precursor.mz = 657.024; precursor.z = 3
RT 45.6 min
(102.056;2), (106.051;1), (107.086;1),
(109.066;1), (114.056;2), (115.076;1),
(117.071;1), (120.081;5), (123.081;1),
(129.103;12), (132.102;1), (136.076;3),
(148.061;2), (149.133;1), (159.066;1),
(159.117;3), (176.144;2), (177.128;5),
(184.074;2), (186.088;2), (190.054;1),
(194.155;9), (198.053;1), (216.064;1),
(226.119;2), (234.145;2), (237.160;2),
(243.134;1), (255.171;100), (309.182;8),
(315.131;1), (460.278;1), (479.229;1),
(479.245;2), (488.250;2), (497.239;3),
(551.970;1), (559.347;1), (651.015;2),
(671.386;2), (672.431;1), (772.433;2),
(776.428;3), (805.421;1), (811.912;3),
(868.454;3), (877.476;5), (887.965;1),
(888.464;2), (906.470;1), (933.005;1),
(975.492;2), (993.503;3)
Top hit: (+42.01)-SGLRVYSTSVTGSREIKS - 90%
Modified residues: acetylation on the N-terminus
Molecular formula: C83H141N25O30
Calculated mass: 1968.0276 Da
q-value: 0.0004
Measured neutral mass: 1968.050 Da
Fragment ions: 877.476 y8, 811.912 b15^2, 868.454 b16^2, 993.503 b9, 776.428 y7, 136.076 immonium Y, 234.145 y2, 102.056 a1, 975.492 b9-H2O, 888.464 b8-H2O, 651.015 precursor-H2O^3, 488.250 b9-H2O^2, 106.051 y1, 805.421 b7, 906.470 b8

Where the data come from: In terms of species, the sample is from Mus musculus. Sample details: material: brain; strain: C57BL/KS; genotype: Lepr db/+; health: lean control; time: age 15 weeks. Digestion: none; peptides measured without protease treatment. The fragmentation method was HCD.